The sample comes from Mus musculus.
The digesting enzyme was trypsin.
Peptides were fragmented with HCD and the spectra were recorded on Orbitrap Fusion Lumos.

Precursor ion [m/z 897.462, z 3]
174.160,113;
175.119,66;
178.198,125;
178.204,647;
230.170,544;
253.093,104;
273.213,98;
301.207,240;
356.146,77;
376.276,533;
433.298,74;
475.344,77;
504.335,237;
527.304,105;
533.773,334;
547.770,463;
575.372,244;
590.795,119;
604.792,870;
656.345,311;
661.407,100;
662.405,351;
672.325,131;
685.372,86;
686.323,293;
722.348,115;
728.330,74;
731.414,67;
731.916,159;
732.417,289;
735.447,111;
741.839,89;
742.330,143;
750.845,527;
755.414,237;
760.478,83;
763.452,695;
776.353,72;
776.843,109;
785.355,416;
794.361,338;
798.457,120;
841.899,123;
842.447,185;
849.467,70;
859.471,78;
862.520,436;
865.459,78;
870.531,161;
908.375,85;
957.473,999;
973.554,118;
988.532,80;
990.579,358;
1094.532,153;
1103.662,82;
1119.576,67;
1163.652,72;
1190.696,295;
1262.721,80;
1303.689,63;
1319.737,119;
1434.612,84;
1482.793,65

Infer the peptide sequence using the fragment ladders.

Taking the precursor at m/z 897.462 with its charge of 3+, we get a neutral mass of 2689.364 Da.

y series, read from the C-terminus, beginning at water plus a proton (19.018):
y1 376.276: +357.258 = K(+229.16)
y2 504.335: +128.059 = Q
y3 575.372: +71.037 = A
y4 662.405: +87.033 = S
y5 763.452: +101.047 = T
y6 862.520: +99.068 = V
y7 990.579: +128.059 = Q
y8 1103.662: +113.083 = L/I
y9 1190.696: +87.034 = S
y10 1319.737: +129.041 = E
y11 1482.793: +163.056 = Y
The whole peptide (MH+) lies 1207.58 above the last y ion, matching an open gap

b series, read from the N-terminus, beginning at a proton (1.007):
b1 301.207: +300.200 = A with the terminal +229.16
b3 527.304: +226.097 = a gap, perhaps E + P
b4 656.345: +129.041 = E
b5 755.414: +99.069 = V
b6 842.447: +87.033 = S
b7 957.473: +115.026 = D
b8 1094.532: +137.059 = H

The complement of y 1482.793 lies 114.05 from b 1094.532: N

Result: (+229.16)-A[226.097 Da]EVSDHNYESLQVTSAQK(+229.16), incomplete where a mass is shown. Leu and Ile weigh the same, so both are written L.

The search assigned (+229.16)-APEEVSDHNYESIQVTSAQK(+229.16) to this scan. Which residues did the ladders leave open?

226.097 Da is PE, whose residues add up to 226.095.
The peptide's calculated mass is 2689.360 Da.

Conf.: near certain
Matched peaks:
mz,ion
376.276,y1
504.335,y2
575.372,y3
662.405,y4
763.452,y5
862.520,y6
990.579,y7
1103.662,y8
1190.696,y9
1319.737,y10
1482.793,y11
301.207,b1
527.304,b3
656.345,b4
755.414,b5
842.447,b6
957.473,b7
1094.532,b8
547.770,b8(2+)
604.792,b9(2+)
686.323,b10(2+)
750.845,b11(2+)
794.361,b12(2+)
973.554,y7-NH3
741.839,b11-H2O(2+)
742.330,b11-NH3(2+)
785.355,b12-H2O(2+)
841.899,b13-H2O(2+)
273.213,a1
253.093,internal-DH
356.146,internal-PEE
230.170,tag ion